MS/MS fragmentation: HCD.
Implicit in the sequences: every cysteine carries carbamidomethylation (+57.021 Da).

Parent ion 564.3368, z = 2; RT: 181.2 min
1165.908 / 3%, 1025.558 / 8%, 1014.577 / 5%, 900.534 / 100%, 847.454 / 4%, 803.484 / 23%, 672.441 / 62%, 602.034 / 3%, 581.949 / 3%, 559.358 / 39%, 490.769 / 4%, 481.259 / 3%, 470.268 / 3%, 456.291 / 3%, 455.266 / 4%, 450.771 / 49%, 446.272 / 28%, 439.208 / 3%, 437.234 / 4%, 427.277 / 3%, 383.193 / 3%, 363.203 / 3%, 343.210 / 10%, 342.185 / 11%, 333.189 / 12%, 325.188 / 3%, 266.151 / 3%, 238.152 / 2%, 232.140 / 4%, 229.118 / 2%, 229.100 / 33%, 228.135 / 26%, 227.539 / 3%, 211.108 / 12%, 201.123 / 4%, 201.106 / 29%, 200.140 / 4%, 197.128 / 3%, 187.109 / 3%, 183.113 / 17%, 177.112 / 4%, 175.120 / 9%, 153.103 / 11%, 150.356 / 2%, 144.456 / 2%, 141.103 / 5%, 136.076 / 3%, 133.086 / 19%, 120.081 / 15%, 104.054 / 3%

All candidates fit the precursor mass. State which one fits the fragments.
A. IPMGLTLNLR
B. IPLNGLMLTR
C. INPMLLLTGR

Answer C: INPMLLLTGR. Count of matched b and y ions: 3 for A, 2 for B and 12 for C.

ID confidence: confident, 99%
Fragment matches:
| m/z | ion |
|---|---|
| 900.534 | y8 |
| 672.441 | y6 |
| 450.771 | y8^2 |
| 559.358 | y5 |
| 229.100 | internal PM |
| 201.106 | internal PM-CO |
| 446.272 | y4 |
| 228.135 | b2 |
| 803.484 | y7 |
| 211.108 | b2-NH3 |
| 333.189 | y3 |
| 342.185 | internal PML |
| 175.120 | y1 |
| 1014.577 | y9 |
| 200.140 | a2 |
| 455.266 | internal PMLL |
| 232.140 | y2 |
| 325.188 | b3 |
| 104.054 | immonium M |